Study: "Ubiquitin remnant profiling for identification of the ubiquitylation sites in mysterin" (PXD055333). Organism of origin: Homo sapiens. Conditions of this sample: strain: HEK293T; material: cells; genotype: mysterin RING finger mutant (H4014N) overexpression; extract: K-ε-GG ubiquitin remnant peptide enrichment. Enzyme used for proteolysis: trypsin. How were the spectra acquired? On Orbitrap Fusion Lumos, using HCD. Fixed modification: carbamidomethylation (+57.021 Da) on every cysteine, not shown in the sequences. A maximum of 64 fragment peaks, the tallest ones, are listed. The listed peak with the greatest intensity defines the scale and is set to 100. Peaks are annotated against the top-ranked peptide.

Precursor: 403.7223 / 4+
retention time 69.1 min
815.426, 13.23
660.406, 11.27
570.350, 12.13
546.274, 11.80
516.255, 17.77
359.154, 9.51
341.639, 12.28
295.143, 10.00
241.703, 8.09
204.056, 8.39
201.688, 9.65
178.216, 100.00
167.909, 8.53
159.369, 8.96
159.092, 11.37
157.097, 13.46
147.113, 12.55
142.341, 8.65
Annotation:
147.113  y1 +K
516.255  y4 +HTM
815.426  y6 +LW
157.097  b2 +GV
159.092  imm. W
Match: GVGDIK(+114.04)ILWHTMK, probability 0.90
Mods: a diglycine remnant of ubiquitin on K6; Chemical formula: C73H118N20O19S; Calculated monoisotopic mass: 1610.8603 Da; Mass error: -0.1 ppm; Share of listed intensity explained: 24%; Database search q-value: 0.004; Taxon: Homo sapiens; Observed mass: 1610.860 Da; Order not fixed by the main ion series: G1-V2, G3-I7, L8-W9, H10-M12